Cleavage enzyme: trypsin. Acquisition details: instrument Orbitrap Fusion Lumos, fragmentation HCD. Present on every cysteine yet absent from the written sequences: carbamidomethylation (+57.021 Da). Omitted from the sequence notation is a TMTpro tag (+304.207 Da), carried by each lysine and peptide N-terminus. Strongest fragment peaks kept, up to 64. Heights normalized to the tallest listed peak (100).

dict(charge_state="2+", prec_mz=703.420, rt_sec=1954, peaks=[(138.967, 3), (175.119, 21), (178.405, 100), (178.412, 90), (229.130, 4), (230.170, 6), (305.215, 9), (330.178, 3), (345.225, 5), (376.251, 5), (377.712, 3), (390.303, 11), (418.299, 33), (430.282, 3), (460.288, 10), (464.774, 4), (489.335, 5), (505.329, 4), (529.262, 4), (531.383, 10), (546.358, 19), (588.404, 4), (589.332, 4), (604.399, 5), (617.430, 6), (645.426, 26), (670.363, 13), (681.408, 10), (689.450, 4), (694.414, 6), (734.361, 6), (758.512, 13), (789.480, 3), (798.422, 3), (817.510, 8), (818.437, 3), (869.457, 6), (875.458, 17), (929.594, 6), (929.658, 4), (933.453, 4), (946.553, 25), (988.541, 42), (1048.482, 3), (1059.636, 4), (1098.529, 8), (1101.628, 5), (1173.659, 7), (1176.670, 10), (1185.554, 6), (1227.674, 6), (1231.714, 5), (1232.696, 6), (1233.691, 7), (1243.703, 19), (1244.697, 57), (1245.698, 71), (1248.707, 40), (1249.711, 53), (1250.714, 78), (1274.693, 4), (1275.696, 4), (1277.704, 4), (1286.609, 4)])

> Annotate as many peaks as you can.
  175.12 y1
  460.29 y4
  589.33 y5
  818.44 y7
  875.46 y8
  988.54 y9
  418.30 b1
  531.38 b2
  588.40 b3
  689.45 b4
  817.51 b5
  946.55 b6
  1059.64 b7
  1231.71 b9
  229.13 y2-NH3
  330.18 y3-NH3
  390.30 a1
  694.41 p-H2O²⁺
  305.22 intact tag

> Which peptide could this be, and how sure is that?
ILGTQEITAR (99%)

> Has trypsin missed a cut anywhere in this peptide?
No, none.

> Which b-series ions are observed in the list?
b1, b2, b3, b4, b5, b6, b7 and b9.

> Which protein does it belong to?
EH domain-binding protein 1-like protein 1 (EHBP1L1, Q8N3D4), residues 723 to 732.

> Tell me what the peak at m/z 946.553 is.
m/z 946.553 is due to b6, that is, the first 6 residues (ILGTQE), charge 1+.